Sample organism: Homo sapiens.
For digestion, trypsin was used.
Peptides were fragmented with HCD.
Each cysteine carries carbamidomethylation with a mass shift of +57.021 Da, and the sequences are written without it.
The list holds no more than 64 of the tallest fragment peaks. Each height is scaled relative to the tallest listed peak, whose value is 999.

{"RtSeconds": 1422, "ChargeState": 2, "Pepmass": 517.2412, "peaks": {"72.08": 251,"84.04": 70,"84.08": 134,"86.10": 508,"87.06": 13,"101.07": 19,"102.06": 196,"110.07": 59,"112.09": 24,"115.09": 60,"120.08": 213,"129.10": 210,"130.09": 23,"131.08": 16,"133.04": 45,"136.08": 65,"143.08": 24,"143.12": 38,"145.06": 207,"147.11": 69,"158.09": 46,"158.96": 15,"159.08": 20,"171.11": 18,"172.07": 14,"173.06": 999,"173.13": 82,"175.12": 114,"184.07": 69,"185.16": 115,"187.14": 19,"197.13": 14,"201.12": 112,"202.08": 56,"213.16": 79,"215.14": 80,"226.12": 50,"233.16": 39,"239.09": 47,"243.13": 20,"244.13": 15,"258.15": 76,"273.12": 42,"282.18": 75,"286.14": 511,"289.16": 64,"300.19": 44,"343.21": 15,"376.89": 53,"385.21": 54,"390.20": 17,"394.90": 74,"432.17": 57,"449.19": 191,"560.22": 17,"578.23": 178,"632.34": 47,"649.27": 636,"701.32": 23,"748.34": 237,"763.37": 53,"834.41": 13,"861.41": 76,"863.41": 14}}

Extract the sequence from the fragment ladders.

Precursor m/z = 517.2412, charge = 2+, neutral mass = 1032.468 Da.

y ladder as read from the C-terminus, with water plus a proton (19.018) as the base:
y1 175.12: +156.10 = R
y 289.16: +114.04 = perhaps N, or G + G
y 449.19: +160.03 = C(+57.02)
y 578.23: +129.04 = E
y 649.27: +71.04 = A
y 748.34: +99.07 = V
Remainder from the last y ion to MH+: 285.14 = a gap that fits E + R, or V + W (order open)

b ions, from the N-terminus, starting at a proton (1.007):
b 173.06: +172.05 = a gap that fits D + G (order open)
b 286.14: +113.08 = L/I
b 385.21: +99.07 = V

From these steps alone: <172.05>LVAEC<114.04>R. L stands for leucine or isoleucine, which have the same mass.

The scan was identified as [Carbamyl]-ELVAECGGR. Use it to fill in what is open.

[Carbamyl]-E weighs 172.048, for the gap of 172.05.
GG weighs 114.043, for the gap of 114.04.
The peptide's calculated mass is 1032.466 Da.

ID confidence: 0.99
Identified fragments:
m/z 175.12: y1
m/z 289.16: y3
m/z 449.19: y4
m/z 578.23: y5
m/z 649.27: y6
m/z 748.34: y7
m/z 173.06: b1
m/z 286.14: b2
m/z 385.21: b3
m/z 158.09: y1-NH3
m/z 432.17: y4-NH3
m/z 145.06: a1
m/z 258.15: a2
m/z 143.12: internal-VA-CO
m/z 171.11: internal-VA
m/z 185.16: internal-LV-CO
m/z 213.16: internal-LV
m/z 72.08: imm. V
m/z 84.04: imm. E-H2O
m/z 86.10: imm. L/I
m/z 102.06: imm. E
m/z 112.09: imm. R-NH3
m/z 133.04: imm. C(cam)